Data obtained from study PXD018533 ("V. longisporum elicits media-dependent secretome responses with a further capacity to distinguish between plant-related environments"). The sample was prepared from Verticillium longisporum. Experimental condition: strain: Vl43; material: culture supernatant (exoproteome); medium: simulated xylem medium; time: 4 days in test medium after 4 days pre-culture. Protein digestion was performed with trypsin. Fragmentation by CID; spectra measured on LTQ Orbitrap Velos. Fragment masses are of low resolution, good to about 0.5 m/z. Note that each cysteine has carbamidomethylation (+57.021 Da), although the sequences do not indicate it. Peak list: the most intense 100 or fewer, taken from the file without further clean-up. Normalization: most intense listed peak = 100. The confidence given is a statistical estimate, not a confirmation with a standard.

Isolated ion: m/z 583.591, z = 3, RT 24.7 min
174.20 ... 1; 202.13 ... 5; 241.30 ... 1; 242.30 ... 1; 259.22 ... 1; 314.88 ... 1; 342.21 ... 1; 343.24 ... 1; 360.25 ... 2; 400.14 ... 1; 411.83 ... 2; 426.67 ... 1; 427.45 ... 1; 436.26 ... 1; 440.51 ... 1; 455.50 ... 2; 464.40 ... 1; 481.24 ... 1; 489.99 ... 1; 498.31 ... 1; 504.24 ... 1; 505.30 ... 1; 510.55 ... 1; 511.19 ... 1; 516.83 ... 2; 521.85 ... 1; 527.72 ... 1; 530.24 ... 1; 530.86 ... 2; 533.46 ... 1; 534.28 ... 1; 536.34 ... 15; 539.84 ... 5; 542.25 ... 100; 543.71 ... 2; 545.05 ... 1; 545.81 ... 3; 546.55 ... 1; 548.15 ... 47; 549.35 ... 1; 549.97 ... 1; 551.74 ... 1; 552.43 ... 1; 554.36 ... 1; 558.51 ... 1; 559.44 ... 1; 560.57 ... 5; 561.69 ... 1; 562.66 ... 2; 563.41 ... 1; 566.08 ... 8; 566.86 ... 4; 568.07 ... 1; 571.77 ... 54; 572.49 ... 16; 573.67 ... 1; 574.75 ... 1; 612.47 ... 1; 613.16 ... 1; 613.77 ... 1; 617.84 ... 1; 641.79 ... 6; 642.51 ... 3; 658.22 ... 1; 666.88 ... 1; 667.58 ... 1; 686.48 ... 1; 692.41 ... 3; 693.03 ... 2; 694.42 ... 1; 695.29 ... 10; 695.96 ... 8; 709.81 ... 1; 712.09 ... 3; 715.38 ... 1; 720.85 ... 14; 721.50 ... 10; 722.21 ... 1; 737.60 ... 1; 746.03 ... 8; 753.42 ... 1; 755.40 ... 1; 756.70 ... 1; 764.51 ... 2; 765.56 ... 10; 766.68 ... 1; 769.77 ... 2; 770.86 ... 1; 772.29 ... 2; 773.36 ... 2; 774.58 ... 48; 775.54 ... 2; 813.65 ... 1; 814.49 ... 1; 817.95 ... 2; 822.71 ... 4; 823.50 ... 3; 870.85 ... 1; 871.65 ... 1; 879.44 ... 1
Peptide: NSGTGCGHVGP[Oxidation]INCFR
Posterior probability: 0.35
Measured neutral mass: 1747.751 Da
Fragment annotation:
* 411.83 = y6^2+
* 695.29 = y12^2+
* 746.03 = y13^2+
* 774.58 = y14^2+
* 545.81 = y15^3+
* 202.13 = b2
* 360.25 = b4
* 692.41 = y5-NH3
* 765.56 = y14-H2O^2+